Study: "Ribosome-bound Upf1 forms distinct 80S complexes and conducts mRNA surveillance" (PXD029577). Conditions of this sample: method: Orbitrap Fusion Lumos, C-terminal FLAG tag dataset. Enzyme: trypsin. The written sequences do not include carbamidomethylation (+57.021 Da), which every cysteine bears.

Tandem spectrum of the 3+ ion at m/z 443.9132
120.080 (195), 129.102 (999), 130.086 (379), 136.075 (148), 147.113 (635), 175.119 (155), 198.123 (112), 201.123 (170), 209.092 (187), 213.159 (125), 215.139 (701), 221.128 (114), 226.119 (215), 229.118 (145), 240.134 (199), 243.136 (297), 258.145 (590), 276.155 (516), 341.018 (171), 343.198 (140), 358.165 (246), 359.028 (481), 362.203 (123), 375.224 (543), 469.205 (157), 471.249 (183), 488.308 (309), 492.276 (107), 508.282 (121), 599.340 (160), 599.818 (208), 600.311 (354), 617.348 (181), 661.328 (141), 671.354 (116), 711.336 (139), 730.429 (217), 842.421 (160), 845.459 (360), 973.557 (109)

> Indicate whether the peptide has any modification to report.
No, none.

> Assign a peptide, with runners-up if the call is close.
LENKDLEIVEK
P(correct): 99%
Close rivals: none

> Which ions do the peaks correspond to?
147.113 = y1 | 276.155 = y2 | 375.224 = y3 | 488.308 = y4 | 617.348 = y5 | 730.429 = y6 | 845.459 = y7 | 973.557 = y8 | 243.136 = b2 | 842.421 = b7 | 129.102 = y1-H2O | 130.086 = y1-NH3 | 258.145 = y2-H2O | 599.340 = y5-H2O | 599.818 = y10-H2O++ | 215.139 = a2 | 201.123 = int DL-CO | 213.159 = int IV | 229.118 = int DL

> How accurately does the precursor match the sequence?
Error -0.7 ppm vs. calculated m/z 443.9135.

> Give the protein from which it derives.
U3 small nucleolar RNA-associated protein 20 (UTP20, P35194), residues 2133 to 2143.

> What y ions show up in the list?
y1, y2, y3, y4, y5, y6, y7 and y8.

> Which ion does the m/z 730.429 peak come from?
For m/z 730.429, the assignment is y6: the last 6 residues (LEIVEK), charge 1+.